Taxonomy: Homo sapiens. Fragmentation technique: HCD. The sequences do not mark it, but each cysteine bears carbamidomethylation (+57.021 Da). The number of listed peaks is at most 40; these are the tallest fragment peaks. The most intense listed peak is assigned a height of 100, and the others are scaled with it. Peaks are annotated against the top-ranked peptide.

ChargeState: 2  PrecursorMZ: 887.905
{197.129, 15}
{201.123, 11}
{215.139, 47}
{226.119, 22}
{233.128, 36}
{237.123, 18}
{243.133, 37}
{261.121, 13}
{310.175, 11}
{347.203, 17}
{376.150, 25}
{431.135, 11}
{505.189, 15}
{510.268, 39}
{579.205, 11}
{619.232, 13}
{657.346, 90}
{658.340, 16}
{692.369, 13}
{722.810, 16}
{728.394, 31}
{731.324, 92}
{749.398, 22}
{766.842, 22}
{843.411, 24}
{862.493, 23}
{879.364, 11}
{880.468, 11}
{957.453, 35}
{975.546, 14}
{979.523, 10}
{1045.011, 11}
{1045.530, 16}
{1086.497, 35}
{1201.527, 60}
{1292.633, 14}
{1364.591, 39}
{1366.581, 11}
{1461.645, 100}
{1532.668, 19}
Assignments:
347.20,y3 +TRA
510.27,y4 +Y
843.41,y6 +WF
957.45,y7 +N
1086.50,y8 +E
1201.53,y9 +D
1364.59,y10 +Y
1461.65,y11 +P
731.32,y11^2+
1532.67,y12 +A
766.84,y12^2+
243.13,b2 +EL
722.81,y11-17^2+
215.14,a2
233.13,internal PY-28
261.12,internal PY
376.15,internal PYD
505.19,internal PYDE
619.23,internal PYDEN
Ranking:
1. ELAPYDENWFYTRA 99%
PTMs: none; Molecular formula: C83H111N19O25; Backbone bonds with an ion: 9 of 13; Observed mass: 1773.795 Da; Residues the ladder does not order: E1-L2, W9-F10, T12-A14